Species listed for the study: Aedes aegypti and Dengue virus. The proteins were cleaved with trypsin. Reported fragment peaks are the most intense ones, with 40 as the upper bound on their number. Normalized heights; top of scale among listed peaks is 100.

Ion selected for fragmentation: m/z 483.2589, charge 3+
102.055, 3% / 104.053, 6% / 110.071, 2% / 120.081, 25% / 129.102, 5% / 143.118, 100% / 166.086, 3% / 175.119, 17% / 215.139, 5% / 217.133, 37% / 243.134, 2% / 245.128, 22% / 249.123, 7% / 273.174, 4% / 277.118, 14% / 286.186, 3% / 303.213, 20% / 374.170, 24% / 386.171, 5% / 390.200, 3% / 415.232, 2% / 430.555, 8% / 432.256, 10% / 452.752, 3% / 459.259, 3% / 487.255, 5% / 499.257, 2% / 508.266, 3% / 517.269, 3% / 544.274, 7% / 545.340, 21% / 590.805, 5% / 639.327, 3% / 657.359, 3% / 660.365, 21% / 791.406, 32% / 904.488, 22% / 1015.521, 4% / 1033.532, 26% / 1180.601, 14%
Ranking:
1. (cam)-IPFEIMDLEKR | 0.90
PTMs: carbamidomethylation on the N-terminus | Chemical formula: C65H106N16O19S | Monoisotopic mass: 1446.7541 Da | Explained intensity: 95% | Bonds covered: 10 of 10 | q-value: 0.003 | Precursor neutral mass: 1446.755 Da | Residues the ladder does not order: none
Fragment annotation: 102.055: Imm-E, 104.053: Imm-M, 120.081: Imm-F, 143.118: a(1), 175.119: y(1), 215.139: internal EI-CO, 217.133: internal PF-CO, 243.134: internal EI, 245.128: internal PF, 249.123: internal FE-CO, 273.174: y(4)++, 277.118: internal FE, 286.186: y(2)-NH3, 303.213: y(2), 374.170: internal PFE, 390.200: internal FEI, 415.232: b(3), 432.256: y(3), 452.752: y(7)++, 487.255: internal PFEI, 508.266: y(8)-H2O++, 517.269: y(8)++, 544.274: b(4), 545.340: y(4), 590.805: y(9)++, 639.327: y(10)++, 657.359: b(5), 660.365: y(5), 791.406: y(6), 904.488: y(7), 1015.521: y(8)-H2O, 1033.532: y(8), 1180.601: y(9)